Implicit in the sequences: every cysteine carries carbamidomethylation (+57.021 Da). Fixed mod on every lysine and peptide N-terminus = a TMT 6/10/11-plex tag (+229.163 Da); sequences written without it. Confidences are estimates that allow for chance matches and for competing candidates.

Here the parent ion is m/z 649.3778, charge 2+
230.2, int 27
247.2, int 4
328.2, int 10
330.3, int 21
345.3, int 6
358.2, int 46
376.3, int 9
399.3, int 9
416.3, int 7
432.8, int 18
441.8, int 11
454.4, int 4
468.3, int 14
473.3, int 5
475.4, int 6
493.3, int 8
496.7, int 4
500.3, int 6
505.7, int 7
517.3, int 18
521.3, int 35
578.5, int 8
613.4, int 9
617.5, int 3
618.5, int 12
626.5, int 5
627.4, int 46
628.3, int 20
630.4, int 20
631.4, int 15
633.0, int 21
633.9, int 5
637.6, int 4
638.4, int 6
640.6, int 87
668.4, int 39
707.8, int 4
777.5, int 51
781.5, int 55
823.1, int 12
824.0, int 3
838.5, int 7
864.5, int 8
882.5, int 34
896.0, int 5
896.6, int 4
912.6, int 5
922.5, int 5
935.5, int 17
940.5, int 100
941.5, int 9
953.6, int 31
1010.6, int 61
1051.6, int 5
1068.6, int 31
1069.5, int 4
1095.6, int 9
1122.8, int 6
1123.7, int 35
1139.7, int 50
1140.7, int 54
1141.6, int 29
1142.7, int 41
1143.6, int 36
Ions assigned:
  345.3 y3
  416.3 y4
  517.3 y5
  630.4 y6
  777.5 y7
  940.5 y8
  358.2 b1
  521.3 b2
  668.4 b3
  781.5 b4
  882.5 b5
  953.6 b6
  1010.6 b7
  1123.7 b8
  328.2 y3-NH3
  399.3 y4-NH3
  500.3 y5-NH3
  613.4 y6-NH3
  922.5 y8-H2O
  864.5 b5-H2O
  935.5 b6-H2O
  330.3 a1
  493.3 a2
  640.6 precursor-H2O^2
  941.5 y8 13C
Likeliest peptide: QYFITAGLR 99%
Calculated mass: 1296.7393 Da | Error: +1.3 ppm | Explained intensity: 57% | Backbone bonds with an ion: 8 of 8 | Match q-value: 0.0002 | Order not fixed by the main ion series: none

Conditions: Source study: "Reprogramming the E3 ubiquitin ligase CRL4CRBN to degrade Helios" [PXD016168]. Sample organism: Homo sapiens. Conditions of this sample: run type: fraction series; strain: Jurkat; material: cells; health: T-cell acute lymphoblastic leukemia cell line; time: 4 hours; tmt channels: vehicle (DMSO) x3, ALV1 1 µM, ALV2 1 µM; fraction: 9. Peptides were generated by digestion with trypsin. Fragmentation: CID; instrument: Orbitrap Fusion Lumos. Fragment masses are of low resolution, good to about 0.5 m/z.